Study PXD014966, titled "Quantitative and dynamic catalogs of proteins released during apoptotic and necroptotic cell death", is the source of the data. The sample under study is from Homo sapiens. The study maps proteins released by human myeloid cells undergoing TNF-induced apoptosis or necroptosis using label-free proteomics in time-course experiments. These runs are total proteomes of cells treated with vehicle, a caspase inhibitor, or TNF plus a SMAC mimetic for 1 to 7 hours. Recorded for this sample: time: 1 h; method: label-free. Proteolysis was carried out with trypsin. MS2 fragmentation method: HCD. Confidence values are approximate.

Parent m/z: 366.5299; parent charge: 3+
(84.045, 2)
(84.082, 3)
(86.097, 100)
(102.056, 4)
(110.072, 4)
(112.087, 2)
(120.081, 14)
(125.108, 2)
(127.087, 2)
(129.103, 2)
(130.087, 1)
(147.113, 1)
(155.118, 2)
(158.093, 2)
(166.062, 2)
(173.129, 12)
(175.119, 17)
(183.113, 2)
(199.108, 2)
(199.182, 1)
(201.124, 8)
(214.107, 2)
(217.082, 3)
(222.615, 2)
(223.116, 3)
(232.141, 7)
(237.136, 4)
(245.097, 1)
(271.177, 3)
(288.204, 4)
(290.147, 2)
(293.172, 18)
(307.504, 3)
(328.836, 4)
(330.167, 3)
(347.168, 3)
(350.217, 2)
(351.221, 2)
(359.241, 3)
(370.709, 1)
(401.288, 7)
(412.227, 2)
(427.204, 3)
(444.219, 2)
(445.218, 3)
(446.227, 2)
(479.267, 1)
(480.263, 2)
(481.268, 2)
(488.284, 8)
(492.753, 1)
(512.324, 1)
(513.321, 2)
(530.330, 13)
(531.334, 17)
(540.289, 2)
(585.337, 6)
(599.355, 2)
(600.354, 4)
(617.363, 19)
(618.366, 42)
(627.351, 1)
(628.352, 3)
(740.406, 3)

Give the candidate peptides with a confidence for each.
LPM[Oxidation]SLLHDR [99%]

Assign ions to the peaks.
175.119 = y(1); 290.147 = y(2); 427.204 = y(3); 214.107 = y(3)++; 540.289 = y(4); 740.406 = y(6); 370.709 = y(6)++; 444.219 = y(7)++; 492.753 = y(8)++; 328.836 = y(8)+++; 445.218 = b(4); 158.093 = y(1)-NH3; 412.227 = y(7)-CH4SO++; 86.097 = immonium L/I; 110.072 = immonium H; 112.087 = immonium R-NH3